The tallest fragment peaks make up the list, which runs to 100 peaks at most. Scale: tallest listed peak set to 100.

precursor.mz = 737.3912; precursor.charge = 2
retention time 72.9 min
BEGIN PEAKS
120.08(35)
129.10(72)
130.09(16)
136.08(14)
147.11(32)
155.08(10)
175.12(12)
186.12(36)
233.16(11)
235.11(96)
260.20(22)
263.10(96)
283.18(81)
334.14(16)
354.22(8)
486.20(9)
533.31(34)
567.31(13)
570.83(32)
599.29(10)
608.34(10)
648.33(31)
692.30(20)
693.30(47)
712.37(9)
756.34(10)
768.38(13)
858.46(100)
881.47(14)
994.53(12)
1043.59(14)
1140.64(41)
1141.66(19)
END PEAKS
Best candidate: DFAPGKPLN[Deamidated]C[Carbamidomethyl]IIK
Chance of being right: 99%
Mods: deamidation on N9 and carbamidomethylation on C10; Molecular formula: C67H108N16O19S; Explained intensity: 78%; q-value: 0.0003; Source protein: Aconitate hydratase, mitochondrial (Aco2, Q9ER34); Protein positions: 731-743; Order taken from the database: D1-F2, G5-K6, P7-L8, C10-I11
Explained peaks:
immonium F	120.08
y1-18	129.10
y1-17	130.09
y1	147.11
internal PG	155.08
internal GK	186.12
a2	235.11
y2	260.20
b2	263.10
internal PGK	283.18
b3	334.14
internal PLN[Deamidated]C[Carbamidomethyl]	486.20
y4	533.31
y10^2	570.83
y5	648.33
y7	858.46
y9	1043.59
y10	1140.64

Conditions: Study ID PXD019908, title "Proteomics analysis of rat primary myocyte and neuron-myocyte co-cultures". Taxon: Rattus norvegicus. Experimental condition: material: neonatal cardiomyocyte and sympathetic neuron co-culture cells; treatment: co-culture with sympathetic stellate neurons. Peptides were produced with trypsin as the protease. MS used: Q Exactive.